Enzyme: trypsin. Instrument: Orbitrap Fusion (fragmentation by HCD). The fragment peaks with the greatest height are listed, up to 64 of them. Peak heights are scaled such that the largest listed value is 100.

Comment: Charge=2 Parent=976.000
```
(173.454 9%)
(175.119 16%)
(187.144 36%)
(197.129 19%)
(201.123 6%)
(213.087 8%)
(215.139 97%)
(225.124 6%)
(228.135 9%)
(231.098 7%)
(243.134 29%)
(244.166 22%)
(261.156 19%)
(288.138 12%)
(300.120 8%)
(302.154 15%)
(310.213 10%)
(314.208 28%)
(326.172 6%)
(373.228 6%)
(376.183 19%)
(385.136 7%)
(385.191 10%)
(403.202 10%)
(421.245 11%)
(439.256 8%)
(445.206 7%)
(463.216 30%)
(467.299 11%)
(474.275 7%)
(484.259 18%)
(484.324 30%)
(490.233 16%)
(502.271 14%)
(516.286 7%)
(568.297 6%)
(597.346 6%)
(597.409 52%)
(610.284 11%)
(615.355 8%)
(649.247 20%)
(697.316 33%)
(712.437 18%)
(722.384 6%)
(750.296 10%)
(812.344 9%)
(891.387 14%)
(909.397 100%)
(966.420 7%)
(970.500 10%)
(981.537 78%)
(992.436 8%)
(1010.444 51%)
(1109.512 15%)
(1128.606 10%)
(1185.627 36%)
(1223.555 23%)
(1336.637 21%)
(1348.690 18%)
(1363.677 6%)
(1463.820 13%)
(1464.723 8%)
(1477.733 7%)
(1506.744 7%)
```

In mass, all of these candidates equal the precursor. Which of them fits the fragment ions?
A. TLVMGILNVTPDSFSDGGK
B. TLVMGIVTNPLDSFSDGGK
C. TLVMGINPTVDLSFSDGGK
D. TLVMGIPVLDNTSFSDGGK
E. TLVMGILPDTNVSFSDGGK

Answer: A, TLVMGILNVTPDSFSDGGK.

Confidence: very strong, 99%
Assigned peaks: 187.144 is a2, 197.129 is b2-H2O, 201.123 is int. VT, 213.087 is int. PD, 215.139 is b2, 228.135 is int. LN, 261.156 is y3, 288.138 is int. VMG, 300.120 is int. PDS, 302.154 is int. MGI, 314.208 is b3, 376.183 is y4, 445.206 is y5-H2O, 463.216 is y5, 474.275 is a5, 484.259 is b5-H2O, 502.271 is b5, 597.346 is b6-H2O, 610.284 is y6, 615.355 is b6, 649.247 is int. PDSFSD, 697.316 is y7, 812.344 is y8, 891.387 is y9-H2O, 909.397 is y9, 992.436 is y10-H2O, 1010.444 is y10, 1109.512 is y11, 1223.555 is y12, 1336.637 is y13, 1506.744 is y15